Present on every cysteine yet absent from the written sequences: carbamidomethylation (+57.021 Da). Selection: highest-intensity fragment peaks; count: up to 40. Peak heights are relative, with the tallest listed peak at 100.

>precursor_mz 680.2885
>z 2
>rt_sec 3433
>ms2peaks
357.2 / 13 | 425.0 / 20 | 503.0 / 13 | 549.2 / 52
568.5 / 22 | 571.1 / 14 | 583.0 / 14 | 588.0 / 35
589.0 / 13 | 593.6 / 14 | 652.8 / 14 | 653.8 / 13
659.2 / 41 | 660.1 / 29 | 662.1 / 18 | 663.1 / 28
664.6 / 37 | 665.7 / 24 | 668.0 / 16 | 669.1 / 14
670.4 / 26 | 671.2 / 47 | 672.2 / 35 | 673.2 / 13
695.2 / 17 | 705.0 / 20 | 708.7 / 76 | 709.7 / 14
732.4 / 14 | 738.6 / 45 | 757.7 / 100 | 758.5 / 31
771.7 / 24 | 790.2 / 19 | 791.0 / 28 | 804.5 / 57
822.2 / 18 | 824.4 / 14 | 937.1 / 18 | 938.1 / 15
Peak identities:
- 425.0: y4+
- 588.0: y5+
- 659.2: y6+
- 822.2: y7+
- 549.2: y9++
- 671.2: p-H2O++
- 589.0: y5+ isotope
Candidate sequences: {"FDCDYAYVLGH": "99%"}
PTMs: only the fixed ones
Monoisotopic mass: 1358.5601 Da
Precursor mass error: +1.7 ppm
Matched intensity: 21%
Bond coverage: 5 of 10
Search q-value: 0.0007
Precursor neutral mass: 1358.562 Da
Order taken from the database: F1-D2, C3-D4, V8-H11

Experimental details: The enzyme used for digestion was trypsin. The fragments were produced by CID. Fragments were measured at unit resolution, so match them within 0.5 m/z.